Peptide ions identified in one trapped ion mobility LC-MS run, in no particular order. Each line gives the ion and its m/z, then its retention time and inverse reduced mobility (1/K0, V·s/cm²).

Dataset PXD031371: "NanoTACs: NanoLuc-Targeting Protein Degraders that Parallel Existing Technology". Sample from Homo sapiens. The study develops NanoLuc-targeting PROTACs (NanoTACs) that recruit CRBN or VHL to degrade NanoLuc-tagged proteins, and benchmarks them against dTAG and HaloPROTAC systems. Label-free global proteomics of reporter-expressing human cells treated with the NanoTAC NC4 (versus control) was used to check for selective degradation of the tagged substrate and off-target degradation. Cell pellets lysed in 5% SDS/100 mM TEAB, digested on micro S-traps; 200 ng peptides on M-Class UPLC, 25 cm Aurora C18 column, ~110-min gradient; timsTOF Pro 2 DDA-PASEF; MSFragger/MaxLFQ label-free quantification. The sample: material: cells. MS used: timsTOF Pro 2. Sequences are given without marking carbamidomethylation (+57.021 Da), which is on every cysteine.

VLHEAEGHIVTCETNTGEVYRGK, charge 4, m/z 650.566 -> 1/K0 0.882, RT 50.4 min
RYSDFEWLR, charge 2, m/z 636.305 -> 1/K0 0.917, RT 74.2 min
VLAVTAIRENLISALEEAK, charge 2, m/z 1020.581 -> 1/K0 1.242, RT 105.1 min
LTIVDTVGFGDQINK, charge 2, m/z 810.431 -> 1/K0 1.033, RT 89.8 min
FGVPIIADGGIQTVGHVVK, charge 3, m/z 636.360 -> 1/K0 0.962, RT 92.3 min
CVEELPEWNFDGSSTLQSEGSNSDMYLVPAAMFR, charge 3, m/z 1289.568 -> 1/K0 1.123, RT 112.4 min
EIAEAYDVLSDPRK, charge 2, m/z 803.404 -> 1/K0 1.049, RT 67.9 min
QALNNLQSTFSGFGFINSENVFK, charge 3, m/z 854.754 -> 1/K0 1.101, RT 109.1 min
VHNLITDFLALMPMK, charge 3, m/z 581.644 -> 1/K0 0.854, RT 115.1 min
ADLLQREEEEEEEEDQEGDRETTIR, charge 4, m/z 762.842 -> 1/K0 0.928, RT 68.3 min
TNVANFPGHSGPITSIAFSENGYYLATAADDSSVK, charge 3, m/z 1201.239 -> 1/K0 1.136, RT 98.3 min
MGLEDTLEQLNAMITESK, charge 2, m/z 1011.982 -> 1/K0 1.127, RT 113.5 min
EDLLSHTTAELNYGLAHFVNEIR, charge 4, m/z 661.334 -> 1/K0 0.906, RT 110.2 min
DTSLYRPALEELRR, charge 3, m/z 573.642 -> 1/K0 0.835, RT 67.8 min
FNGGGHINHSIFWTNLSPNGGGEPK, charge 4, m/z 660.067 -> 1/K0 0.904, RT 76.8 min
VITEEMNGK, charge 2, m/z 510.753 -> 1/K0 0.801, RT 37.6 min
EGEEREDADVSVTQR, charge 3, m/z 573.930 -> 1/K0 0.780, RT 38.5 min
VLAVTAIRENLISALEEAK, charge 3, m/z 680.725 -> 1/K0 0.926, RT 105.1 min
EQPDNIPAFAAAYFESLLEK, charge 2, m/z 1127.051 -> 1/K0 1.225, RT 118.1 min
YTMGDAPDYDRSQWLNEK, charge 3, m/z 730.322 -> 1/K0 0.879, RT 73.7 min
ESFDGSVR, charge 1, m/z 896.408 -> 1/K0 1.293, RT 37.5 min
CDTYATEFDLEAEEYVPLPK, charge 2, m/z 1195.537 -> 1/K0 1.222, RT 104.2 min
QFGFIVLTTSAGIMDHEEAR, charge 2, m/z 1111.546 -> 1/K0 1.304, RT 99.5 min
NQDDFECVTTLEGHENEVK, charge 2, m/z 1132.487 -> 1/K0 1.178, RT 70.0 min
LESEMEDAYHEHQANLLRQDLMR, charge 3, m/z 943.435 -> 1/K0 1.090, RT 76.3 min
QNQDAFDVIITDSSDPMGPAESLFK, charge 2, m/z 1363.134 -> 1/K0 1.346, RT 111.0 min
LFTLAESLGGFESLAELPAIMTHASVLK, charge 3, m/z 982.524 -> 1/K0 1.119, RT 118.5 min
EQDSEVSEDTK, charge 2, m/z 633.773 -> 1/K0 0.864, RT 12.9 min